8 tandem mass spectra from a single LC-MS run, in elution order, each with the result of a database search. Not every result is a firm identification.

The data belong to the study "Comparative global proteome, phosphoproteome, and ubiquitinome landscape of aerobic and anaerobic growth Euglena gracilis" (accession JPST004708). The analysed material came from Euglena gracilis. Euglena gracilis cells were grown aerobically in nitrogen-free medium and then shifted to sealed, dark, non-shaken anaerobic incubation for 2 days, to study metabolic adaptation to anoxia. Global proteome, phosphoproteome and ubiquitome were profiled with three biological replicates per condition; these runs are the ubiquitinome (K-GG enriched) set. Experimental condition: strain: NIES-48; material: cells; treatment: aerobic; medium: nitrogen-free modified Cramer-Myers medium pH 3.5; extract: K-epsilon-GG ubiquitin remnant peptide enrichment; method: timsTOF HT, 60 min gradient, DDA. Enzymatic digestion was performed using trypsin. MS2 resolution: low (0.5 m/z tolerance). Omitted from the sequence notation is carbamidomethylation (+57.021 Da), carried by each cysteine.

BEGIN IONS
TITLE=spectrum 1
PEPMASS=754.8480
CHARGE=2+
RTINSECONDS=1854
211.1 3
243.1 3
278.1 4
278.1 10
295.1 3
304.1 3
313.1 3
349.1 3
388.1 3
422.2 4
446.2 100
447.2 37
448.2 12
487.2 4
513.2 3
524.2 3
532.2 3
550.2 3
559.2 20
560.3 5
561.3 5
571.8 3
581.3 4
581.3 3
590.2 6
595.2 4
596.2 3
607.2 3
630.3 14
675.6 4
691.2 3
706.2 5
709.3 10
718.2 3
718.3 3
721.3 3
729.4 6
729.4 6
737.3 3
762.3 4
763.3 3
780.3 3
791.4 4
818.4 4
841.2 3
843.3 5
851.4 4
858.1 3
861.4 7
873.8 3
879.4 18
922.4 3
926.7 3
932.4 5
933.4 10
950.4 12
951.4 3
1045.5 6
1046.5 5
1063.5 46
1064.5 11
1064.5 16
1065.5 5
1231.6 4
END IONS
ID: GGASGYDTAVALPASGD
Match probability: 90%
Protein match: Oxygen-evolving enhancer protein 1, chloroplastic (PSBO, P46483) | Neutral mass: 1507.681 Da | Peptide ends: one end was not made by the enzyme | Stretches of unproven order: G1-T8, S15-D17
Annotation: 278.1 (y3), 349.1 (y4), 446.2 (y5), 447.2 (y5 iso1), 559.2 (y6), 560.3 (y6 iso1), 590.2 (b7-H2O), 630.3 (y7), 691.2 (b8-H2O), 709.3 (b8), 729.4 (y8), 762.3 (b9-H2O), 780.3 (b9), 851.4 (a10), 861.4 (b10-H2O), 879.4 (b10), 922.4 (a11), 932.4 (b11-H2O), 933.4 (b11-NH3), 950.4 (b11), 951.4 (b11 iso1), 1045.5 (b12-H2O), 1046.5 (b12-H2O iso1), 1063.5 (b12), 1064.5 (b12 iso1), 1231.6 (b14)

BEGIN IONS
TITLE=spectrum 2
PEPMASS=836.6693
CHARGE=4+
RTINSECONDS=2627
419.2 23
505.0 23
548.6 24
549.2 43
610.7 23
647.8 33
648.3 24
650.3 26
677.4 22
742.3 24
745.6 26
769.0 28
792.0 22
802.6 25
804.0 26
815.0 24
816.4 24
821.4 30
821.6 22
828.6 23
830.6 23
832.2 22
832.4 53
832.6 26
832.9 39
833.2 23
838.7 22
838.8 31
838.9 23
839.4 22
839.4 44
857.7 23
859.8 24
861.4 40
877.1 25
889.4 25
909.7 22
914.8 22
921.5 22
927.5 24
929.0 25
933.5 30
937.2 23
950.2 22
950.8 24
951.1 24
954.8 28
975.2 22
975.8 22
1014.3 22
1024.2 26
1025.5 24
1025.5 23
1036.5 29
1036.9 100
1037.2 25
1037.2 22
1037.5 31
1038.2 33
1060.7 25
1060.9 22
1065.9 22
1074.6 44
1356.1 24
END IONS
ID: M[Oxidation]SGGDHLHSGTVVGKLEGEREVTLGFVDLMR isolated at M+1
Match probability: 95%
Protein match: Ribulose bisphosphate carboxylase large chain (rbcL, P00878) | Neutral mass: 3342.648 Da (M+1 peak) | Stretches of unproven order: M1-S2, G3-T11, G14-E17, G18-F26, V27-D28, L29-R31
Annotation: 419.2 (y3), 549.2 (b11^2), 647.8 (b13^2), 832.2 (precursor-H2O^4), 861.4 (b17^2), 1025.5 (y18^2), 1036.9 (y29^3), 1074.6 (y19^2), 1356.1 (b26^2)

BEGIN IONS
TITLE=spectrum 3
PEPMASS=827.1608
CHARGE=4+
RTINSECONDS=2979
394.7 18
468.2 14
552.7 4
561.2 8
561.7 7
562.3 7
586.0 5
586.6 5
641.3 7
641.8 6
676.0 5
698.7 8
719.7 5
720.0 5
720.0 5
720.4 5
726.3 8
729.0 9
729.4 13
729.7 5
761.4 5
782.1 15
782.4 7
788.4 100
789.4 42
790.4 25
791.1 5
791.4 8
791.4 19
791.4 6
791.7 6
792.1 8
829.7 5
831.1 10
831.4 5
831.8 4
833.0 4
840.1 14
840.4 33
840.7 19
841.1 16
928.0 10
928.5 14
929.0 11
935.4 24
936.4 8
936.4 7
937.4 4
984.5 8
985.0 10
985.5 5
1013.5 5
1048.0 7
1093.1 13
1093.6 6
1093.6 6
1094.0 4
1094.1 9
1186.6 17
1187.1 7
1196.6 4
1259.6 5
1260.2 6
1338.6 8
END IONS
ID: YRVAQ[Deamidated]VIHGRWAM[Oxidation]LGVLGCWFPECINR
Match probability: 75%
Neutral mass: 3304.614 Da
Annotation: 394.7 (y6^2), 468.2 (y7^2), 561.2 (y8^2 or b14-H2O^3), 720.0 (b12^2), 726.3 (y11^2), 729.4 (b19^3), 788.4 (y6), 789.4 (y6 iso1), 831.4 (b7), 840.4 (b21^3), 841.1 (b14-H2O^2), 928.5 (b16^2), 935.4 (y7), 936.4 (y7 iso1), 985.0 (b17^2), 1093.1 (b19^2), 1259.6 (b21^2), 1338.6 (y10)

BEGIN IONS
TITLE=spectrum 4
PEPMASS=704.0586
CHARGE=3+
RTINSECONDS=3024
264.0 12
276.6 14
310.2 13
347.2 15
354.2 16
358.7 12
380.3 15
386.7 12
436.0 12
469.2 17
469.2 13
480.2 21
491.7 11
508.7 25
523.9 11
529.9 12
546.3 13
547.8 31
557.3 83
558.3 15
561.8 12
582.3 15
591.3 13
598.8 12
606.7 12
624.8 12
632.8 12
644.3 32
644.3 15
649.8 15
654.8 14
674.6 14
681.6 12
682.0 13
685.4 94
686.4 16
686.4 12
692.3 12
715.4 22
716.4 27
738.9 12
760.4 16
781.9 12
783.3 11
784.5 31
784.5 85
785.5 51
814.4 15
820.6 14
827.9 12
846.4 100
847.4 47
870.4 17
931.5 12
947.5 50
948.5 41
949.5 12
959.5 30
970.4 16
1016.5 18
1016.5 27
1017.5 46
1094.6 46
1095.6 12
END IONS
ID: GRLAM[Oxidation]VAMLGFYVQPLVTK
Match probability: 98%
Neutral mass: 2109.154 Da | Peptide ends: one end was not made by the enzyme | Stretches of unproven order: G1-M5, P15-L16, V17-K19
Annotation: 310.2 (b3-NH3), 347.2 (y3), 480.2 (b9^2), 508.7 (b10^2), 547.8 (y9^2), 557.3 (y5), 558.3 (y5 iso1), 582.3 (b11^2), 632.8 (y11^2), 644.3 (b6), 654.8 (b12-H2O^2), 685.4 (y6), 686.4 (y6 iso1), 715.4 (b7), 783.3 (y14^2), 784.5 (y7), 785.5 (y7 iso1), 846.4 (b8), 847.4 (b8 iso1), 947.5 (y8), 959.5 (b9), 1016.5 (b10), 1094.6 (y9), 1095.6 (y9 iso1)

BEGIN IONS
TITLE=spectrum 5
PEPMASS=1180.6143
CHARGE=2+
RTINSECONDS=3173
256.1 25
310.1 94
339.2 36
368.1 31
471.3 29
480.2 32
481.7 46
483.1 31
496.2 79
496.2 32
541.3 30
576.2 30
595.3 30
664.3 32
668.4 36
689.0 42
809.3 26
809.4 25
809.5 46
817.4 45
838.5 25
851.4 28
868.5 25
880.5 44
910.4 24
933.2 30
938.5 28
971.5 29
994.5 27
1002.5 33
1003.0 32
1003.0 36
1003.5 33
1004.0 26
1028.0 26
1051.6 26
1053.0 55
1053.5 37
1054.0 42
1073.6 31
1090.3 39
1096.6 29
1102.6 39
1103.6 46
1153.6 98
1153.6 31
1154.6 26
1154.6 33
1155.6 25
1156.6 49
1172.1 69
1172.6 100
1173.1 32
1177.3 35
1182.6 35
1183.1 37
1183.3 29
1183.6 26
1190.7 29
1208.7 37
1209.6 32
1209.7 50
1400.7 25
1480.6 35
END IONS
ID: GVVTPELLAGNGVPFGEGAVWYK
Match probability: 90%
Neutral mass: 2359.214 Da | Peptide ends: one end was not made by the enzyme | Stretches of unproven order: G1-V2, P5-L8, G10-N11, G12-V13, P14-A19, Y22-K23
Annotation: 256.1 (b3), 310.1 (y2), 339.2 (b4-H2O), 496.2 (y3), 595.3 (y4), 668.4 (a7), 809.5 (b8), 880.5 (b9), 1002.5 (y19^2), 1051.6 (b11), 1053.0 (y20^2), 1102.6 (y21^2), 1153.6 (y10), 1190.7 (b13-NH3), 1480.6 (y14)

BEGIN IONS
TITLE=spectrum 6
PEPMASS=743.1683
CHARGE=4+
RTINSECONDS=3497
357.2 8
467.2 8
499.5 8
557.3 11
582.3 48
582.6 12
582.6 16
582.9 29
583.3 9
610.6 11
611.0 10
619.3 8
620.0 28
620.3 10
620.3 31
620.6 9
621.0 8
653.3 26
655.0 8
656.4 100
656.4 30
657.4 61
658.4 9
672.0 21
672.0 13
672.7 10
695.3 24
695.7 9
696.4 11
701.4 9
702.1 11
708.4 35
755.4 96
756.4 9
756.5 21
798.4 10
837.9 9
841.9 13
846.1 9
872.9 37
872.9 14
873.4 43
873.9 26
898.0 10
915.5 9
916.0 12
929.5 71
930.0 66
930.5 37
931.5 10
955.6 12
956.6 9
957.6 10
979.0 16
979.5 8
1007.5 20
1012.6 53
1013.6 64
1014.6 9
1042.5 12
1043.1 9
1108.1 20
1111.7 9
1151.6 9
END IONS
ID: M[Oxidation]RVSEVFHARLSMLAIVGSIVPELLGK isolated at M+1
Match probability: 60%
Runners-up: MRVSEVFHARLSM[Oxidation]LAIVGSIVPELLGK isolated at M+1 (prob. 30%)
Neutral mass: 2968.644 Da (M+1 peak)
Annotation under the best match: 582.3 (b15^3), 619.3 (b5), 620.3 (b16^3), 656.4 (y6), 672.0 (b11^2 or b18^3), 701.4 (b6-NH3 or b19^3), 755.4 (y7), 756.4 (y7 iso1), 873.4 (b15^2), 929.5 (b16^2), 955.6 (y9), 956.6 (y9 iso1), 979.0 (b17^2), 1007.5 (b18^2), 1012.6 (y10), 1111.7 (y11)

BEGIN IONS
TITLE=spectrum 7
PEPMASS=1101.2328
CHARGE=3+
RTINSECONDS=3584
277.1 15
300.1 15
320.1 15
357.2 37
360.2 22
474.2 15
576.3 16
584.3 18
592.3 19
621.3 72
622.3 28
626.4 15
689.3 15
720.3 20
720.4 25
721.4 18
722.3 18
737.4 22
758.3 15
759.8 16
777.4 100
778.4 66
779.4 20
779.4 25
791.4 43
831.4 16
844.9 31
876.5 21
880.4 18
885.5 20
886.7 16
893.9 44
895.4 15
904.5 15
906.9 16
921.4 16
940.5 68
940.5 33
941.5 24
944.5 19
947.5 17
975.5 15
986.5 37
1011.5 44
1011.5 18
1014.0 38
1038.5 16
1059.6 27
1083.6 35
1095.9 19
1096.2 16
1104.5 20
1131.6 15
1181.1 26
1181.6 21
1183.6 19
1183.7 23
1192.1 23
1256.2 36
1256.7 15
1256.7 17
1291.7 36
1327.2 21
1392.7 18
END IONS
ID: GIWYEAAQN[Deamidated]AGIGVKEVAIFTAAYGVFEVAR
Match probability: 40%
Runners-up: GIWYEAAQ[Deamidated]NAGIGVKEVAIFTAAYGVFEVAR (prob. 20%); GIWYEAAQNAGIGVKEVAIFTAAYGVFEVAR isolated at M+1 (prob. 15%)
Neutral mass: 3300.677 Da
Annotation under the best match: 357.2 (b3), 474.2 (y4), 592.3 (y11^2), 621.3 (y5), 622.3 (y5 iso1), 720.4 (y6), 777.4 (y7), 778.4 (y7 iso1), 791.4 (b7), 844.9 (b16^2), 885.5 (b17-H2O^2 or y26^3), 940.5 (y8), 986.5 (b19^2), 1011.5 (y9), 1014.0 (y19^2), 1181.6 (b23^2), 1183.7 (y11), 1192.1 (y23^2), 1256.2 (y24^2), 1291.7 (y25^2 or b25^2), 1327.2 (y26^2)

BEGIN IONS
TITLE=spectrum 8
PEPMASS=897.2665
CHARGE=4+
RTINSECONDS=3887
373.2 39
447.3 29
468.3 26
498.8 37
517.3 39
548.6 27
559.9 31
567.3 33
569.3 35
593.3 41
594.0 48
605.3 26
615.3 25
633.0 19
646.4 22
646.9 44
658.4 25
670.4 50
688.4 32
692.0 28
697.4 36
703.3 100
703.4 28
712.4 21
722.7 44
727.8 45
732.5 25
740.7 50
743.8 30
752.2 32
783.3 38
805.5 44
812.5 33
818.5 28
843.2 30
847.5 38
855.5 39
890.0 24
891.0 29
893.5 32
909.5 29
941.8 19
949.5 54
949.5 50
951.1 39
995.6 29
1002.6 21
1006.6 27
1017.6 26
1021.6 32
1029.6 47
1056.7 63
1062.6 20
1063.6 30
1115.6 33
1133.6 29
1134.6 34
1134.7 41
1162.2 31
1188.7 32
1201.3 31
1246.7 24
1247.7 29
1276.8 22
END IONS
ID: HPAKTLFLISAITSLLAFTLSLIAIFVPWSWK isolated at M+1
Match probability: 90%
Neutral mass: 3585.037 Da (M+1 peak) | Stretches of unproven order: H1-I9, S10-I12, S14-A17, F18-L22, F26-V27, P28-K32
Annotation: 646.9 (b12^2), 697.4 (b13^2), 703.3 (y5), 818.5 (b23^3), 890.0 (b17^2), 949.5 (y7), 1021.6 (b9), 1062.6 (y8), 1133.6 (y9), 1246.7 (y10)